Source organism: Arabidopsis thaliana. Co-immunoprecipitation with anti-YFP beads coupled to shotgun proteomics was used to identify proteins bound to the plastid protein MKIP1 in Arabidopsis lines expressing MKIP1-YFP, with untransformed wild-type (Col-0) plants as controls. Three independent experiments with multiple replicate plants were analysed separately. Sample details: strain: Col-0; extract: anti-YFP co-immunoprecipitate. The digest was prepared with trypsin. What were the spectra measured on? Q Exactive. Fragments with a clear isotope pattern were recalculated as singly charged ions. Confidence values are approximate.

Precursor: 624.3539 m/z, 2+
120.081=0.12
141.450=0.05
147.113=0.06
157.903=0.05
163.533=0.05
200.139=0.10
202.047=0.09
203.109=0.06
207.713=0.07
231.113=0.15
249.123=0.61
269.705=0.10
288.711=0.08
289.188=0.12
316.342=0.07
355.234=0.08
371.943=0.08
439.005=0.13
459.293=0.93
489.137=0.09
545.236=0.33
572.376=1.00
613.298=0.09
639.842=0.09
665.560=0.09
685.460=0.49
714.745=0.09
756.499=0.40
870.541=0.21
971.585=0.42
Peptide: EFTNALIGLAAK, probability 99%
PTMs: none | Elemental formula: C57H94N14O17 | Error: +0.9 ppm | Share of listed intensity explained: 77% | Bond coverage: 8 of 11 | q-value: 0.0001 | Neutral mass: 1246.693 Da | Stretches of unproven order: E1-F2, G8-L9
Fragment ions: y1+ = 147.113, y3+ = 289.188, y5+ = 459.293, y6+ = 572.376, y7+ = 685.460, y8+ = 756.499, y9+ = 870.541, y10+ = 971.585, y2-H2O+ = 200.139, b5-H2O+ = 545.236, a2+ = 249.123, int(ALIG) = 355.234, Imm-F = 120.081